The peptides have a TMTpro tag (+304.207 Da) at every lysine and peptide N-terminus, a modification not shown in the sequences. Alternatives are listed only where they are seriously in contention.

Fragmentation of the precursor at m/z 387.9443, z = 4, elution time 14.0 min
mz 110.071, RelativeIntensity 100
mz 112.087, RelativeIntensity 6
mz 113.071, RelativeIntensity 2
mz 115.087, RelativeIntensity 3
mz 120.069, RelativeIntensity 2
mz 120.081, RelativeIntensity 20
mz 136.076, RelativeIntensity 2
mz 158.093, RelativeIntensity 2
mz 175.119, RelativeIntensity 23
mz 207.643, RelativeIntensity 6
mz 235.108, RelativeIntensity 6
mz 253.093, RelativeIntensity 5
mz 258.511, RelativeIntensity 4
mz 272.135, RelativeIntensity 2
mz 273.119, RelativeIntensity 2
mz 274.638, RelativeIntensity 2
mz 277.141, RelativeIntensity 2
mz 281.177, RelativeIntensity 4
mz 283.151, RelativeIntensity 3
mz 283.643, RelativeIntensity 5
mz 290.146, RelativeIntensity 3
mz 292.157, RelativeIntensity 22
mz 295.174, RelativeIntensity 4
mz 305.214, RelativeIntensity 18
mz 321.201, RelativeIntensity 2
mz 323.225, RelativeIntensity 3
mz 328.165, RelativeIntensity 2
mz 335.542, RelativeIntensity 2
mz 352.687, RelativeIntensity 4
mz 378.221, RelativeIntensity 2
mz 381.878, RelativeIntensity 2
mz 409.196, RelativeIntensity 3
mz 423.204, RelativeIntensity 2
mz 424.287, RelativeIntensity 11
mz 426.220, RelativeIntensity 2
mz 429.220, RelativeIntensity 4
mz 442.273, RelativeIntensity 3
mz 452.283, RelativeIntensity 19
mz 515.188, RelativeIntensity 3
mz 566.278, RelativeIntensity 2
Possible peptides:
* FHDFDHRDR [99%]
Modifications: only the fixed ones; Calculated mass: 1547.7554 Da; Matched intensity: 85%; Bond coverage: 7 of 8; Order not shown by the fragments: H6-R7
Interpreted peaks: 110.071 = immonium H; 112.087 = immonium R-NH3; 120.081 = immonium F; 158.093 = y1-NH3; 175.119 = y1; 253.093 = int. HD; 272.135 = y2-H2O; 273.119 = y2-NH3; 283.151 = y4-H2O++; 283.643 = y4-NH3++; 290.146 = y2; 292.157 = y4++; 295.174 = b2++; 305.214 = tag ion; 352.687 = b3++; 409.196 = int. DHR; 423.204 = y6++; 424.287 = a1; 426.220 = b4++; 429.220 = y3-NH3; 452.283 = b1; 515.188 = int. HDFD; 566.278 = y4-NH3

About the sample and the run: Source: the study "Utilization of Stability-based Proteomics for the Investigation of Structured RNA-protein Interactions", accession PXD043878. Sample from Homo sapiens. Sample details: strain: LNCaP; material: nuclear lysate. The sample was digested using trypsin. Instrument: Orbitrap Exploris 480 (fragmentation by HCD).